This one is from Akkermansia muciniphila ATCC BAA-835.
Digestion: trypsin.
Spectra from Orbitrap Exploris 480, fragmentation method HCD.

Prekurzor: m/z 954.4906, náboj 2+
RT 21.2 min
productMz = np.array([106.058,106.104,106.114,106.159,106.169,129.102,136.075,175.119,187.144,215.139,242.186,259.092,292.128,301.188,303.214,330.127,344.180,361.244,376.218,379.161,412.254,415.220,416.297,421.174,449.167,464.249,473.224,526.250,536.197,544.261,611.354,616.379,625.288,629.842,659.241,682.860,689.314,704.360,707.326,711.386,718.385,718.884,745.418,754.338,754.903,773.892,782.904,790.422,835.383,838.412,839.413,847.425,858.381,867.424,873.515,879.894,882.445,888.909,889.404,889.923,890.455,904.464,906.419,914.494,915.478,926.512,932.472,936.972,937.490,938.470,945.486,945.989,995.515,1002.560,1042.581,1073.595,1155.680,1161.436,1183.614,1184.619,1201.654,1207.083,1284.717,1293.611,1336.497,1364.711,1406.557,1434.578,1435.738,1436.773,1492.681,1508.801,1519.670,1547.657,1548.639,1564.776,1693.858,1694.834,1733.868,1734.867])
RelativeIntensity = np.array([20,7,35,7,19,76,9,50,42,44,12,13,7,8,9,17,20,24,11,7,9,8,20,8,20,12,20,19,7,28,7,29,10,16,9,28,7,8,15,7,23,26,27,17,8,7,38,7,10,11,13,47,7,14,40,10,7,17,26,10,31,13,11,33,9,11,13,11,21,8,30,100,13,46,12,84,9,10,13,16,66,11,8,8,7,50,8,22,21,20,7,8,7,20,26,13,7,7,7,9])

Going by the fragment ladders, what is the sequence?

Given a precursor m/z of 954.4906 and a charge of 2+, the neutral mass equals 1906.967 Da.

The y ions, taken from the C-terminus, build up from water plus a proton (19.018):
y1 175.119: +156.101 = R
y2 303.214: +128.095 = K
y3 416.297: +113.083 = L/I
y5 616.379: +200.082 = possibly A + E
y6 745.418: +129.039 = E
y7 873.515: +128.097 = K
y8 1002.560: +129.045 = E
y9 1073.595: +71.035 = A
y10 1201.654: +128.059 = Q
y11 1364.711: +163.057 = Y
y12 1435.738: +71.027 = A
y13 1564.776: +129.038 = E
What remains between the final y ion and the whole peptide (MH+)? 343.20 = an unresolved gap

Reading the b ions from the N-terminus, with a proton (1.007) as the start:
b2 215.139: +214.132 = possibly L/I + T
b3 344.180: +129.041 = E
b4 473.224: +129.044 = E
b5 544.261: +71.037 = A
b6 707.326: +163.065 = Y
b7 835.383: +128.057 = Q
b8 906.419: +71.036 = A
b? 1492.681: +586.262 = an unresolved gap
b? 1733.868: +241.187 = possibly K + L/I
Step from the final b ion to the whole peptide (MH+ - H2O): 156.10 = R

So far the sequence reads {214.132}EEAYQAEKE{200.082}LKR, with masses in place of the unread parts. L is written for L/I.

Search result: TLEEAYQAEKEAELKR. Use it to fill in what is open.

214.132 = TL (calculated 214.132)
200.082 = AE (calculated 200.080)
The peptide's calculated mass is 1906.964 Da.

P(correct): 99%
Peak assignments: precursor-NH3++ 945.989; y9 1073.595; y10 1201.654; y1 175.119; y11 1364.711; y14++ 847.425; y8 1002.560; b2 215.139; a2 187.144; y7 873.515; y13++ 782.904; precursor-H2O++ 945.486; y5 616.379; b5 544.261; y11++ 682.860; y6 745.418; b8-NH3 889.404; y12++ isotope 718.884; y12++ 718.385; y12 1435.738; y3 416.297; b4 473.224; b3 344.180; b5-H2O 526.250; int EEA 330.127; y10-NH3 1184.619; b6 707.326; b15++ 867.424; y13 1564.776; int EE 259.092; int LK 242.186; y14-H2O++ 838.412; b8 906.419; b7 835.383; immonium Y 136.075; y2 303.214; b15 isotope 1734.867; b6-H2O 689.314; b15 1733.868; b13 1492.681; y13-H2O++ 773.892; y14 1693.858; int YQ 292.128